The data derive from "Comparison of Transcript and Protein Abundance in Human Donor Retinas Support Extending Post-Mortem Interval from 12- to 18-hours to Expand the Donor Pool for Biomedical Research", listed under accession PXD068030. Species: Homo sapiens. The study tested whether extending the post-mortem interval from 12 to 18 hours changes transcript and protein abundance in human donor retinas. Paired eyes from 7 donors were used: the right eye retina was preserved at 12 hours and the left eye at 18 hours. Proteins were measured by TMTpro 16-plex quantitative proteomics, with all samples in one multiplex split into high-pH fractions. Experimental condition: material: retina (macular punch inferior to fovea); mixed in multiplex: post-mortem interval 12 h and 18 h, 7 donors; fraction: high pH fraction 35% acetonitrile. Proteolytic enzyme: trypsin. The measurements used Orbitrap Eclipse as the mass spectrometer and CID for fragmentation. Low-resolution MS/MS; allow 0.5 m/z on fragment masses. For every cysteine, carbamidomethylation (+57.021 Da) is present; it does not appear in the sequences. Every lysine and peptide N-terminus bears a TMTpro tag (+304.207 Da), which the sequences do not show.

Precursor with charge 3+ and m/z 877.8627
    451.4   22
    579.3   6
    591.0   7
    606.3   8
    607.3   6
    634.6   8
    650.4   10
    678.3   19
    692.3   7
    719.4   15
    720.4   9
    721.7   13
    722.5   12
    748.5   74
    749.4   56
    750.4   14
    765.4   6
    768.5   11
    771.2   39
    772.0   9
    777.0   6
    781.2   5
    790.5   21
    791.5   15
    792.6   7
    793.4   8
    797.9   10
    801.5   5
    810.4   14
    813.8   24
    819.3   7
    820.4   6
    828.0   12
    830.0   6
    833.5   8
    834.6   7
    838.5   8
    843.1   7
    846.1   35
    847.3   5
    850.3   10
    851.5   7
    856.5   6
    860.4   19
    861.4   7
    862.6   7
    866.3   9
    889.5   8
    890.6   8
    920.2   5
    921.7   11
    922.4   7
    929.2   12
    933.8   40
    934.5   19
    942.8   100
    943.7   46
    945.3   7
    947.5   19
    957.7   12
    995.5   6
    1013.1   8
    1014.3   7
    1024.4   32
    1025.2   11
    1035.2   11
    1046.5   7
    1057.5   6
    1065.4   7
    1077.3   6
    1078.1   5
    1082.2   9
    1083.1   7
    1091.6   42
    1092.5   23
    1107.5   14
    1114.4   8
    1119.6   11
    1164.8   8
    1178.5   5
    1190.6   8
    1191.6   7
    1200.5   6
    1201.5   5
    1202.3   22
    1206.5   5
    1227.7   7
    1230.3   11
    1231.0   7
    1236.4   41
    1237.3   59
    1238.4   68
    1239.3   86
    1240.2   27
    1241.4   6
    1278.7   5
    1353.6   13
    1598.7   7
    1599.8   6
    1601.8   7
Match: TSILAVSDVSSSKPSIK
Match confidence: 99%
Calculated monoisotopic mass: 2630.5676 Da; Explained intensity: 29%; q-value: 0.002; Source protein: Zinc finger protein 638 (ZNF638, Q14966); Species: Homo sapiens; Observed mass: 2630.566 Da
Interpreted peaks: 942.8 -> b13 2+ | 748.5 -> y4 | 1091.6 -> b8 | 933.8 -> b13-H2O 2+ | 771.2 -> y9 2+ | 1092.5 -> b8 13C | 451.4 -> y1 | 790.5 -> b5 | 719.4 -> b4 | 721.7 -> y8 2+ | 921.7 -> y12 2+ | 1082.2 -> b16-H2O 2+ | 634.6 -> y6 2+ | 889.5 -> b6 | 1190.6 -> b9 | 606.3 -> b3 | 591.0 -> y5 2+ | 1191.6 -> b9 13C